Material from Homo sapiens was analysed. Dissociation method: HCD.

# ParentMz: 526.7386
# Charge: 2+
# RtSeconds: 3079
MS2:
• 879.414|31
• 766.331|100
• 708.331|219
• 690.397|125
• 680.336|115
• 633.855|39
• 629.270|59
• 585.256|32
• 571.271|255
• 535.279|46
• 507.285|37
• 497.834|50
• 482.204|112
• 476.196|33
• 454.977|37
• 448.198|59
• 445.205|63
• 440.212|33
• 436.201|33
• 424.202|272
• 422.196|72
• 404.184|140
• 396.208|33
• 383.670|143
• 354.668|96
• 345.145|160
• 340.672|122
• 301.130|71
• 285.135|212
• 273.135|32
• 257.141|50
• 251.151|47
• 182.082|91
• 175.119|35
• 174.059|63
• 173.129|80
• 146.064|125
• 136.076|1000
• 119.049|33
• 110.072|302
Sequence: [+42.0106]-MLHFHYY
Assignment confidence: near certain, 99%
Other contenders: none found
PTMs: acetylation on the N-terminus; Formula: C52H65N11O11S; Calculated monoisotopic mass: 1051.4586 Da; Error: +3.9 ppm; Intensity explained: 83%; Bonds covered: 6 of 6
Fragment assignments:
182.082: y1
345.145: y2
482.204: y3
629.270: y4
766.331: y5
383.670: y5++
879.414: y6
440.212: y6++
174.059: b1
424.202: b3
571.271: b4
708.331: b5
354.668: b5++
436.201: b6++
146.064: a1
396.208: a3
680.336: a5
251.151: int LH
257.141: int HF-CO
273.135: int HY-CO
285.135: int HF
301.130: int HY
422.196: int HFH
448.198: int FHY
535.279: int LHFH
585.256: int HFHY
110.072: imm(H)
136.076: imm(Y)